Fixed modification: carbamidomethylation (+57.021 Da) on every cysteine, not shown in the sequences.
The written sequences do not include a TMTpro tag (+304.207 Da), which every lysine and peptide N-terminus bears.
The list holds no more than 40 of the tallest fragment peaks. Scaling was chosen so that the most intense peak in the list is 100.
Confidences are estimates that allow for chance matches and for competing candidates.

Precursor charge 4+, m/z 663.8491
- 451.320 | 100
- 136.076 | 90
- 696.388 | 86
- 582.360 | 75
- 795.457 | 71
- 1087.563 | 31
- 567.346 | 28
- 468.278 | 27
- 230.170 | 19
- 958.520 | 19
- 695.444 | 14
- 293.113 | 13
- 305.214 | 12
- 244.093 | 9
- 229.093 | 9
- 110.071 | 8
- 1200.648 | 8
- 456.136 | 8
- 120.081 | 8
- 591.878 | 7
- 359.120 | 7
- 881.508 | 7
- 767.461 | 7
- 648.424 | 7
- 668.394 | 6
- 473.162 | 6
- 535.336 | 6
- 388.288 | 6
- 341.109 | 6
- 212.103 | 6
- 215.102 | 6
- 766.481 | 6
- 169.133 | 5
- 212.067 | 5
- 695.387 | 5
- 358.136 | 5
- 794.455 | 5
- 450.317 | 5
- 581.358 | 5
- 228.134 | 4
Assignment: YVEVYEINNEDVDALMK
Confidence: 99%
Calculated monoisotopic mass: 2651.3650 Da; Precursor mass error: +0.9 ppm; From protein: G-rich sequence factor 1 (GRSF1, Q12849); Residues: 221-237; Precursor neutral mass: 2651.367 Da; Order taken from the database: N8-V12
Peak annotations: 451.320 y1; 582.360 y2; 695.444 y3; 766.481 y4; 881.508 y5; 468.278 b1; 567.346 b2; 696.388 b3; 795.457 b4; 958.520 b5; 1087.563 b6; 1200.648 b7; 668.394 a3; 767.461 a4; 215.102 internal-DV; 228.134 internal-IN; 229.093 internal-NN; 244.093 internal-NE; 293.113 internal-YE; 341.109 internal-NED-H2O; 358.136 internal-NNE; 359.120 internal-NED; 473.162 internal-NNED; 136.076 immonium Y; 305.214 tag ion

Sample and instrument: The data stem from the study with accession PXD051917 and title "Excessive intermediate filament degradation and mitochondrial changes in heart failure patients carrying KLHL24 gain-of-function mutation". Derived from Homo sapiens. Digest: trypsin. The peptide ions were fragmented by HCD; the mass spectrometer was Orbitrap Exploris 480.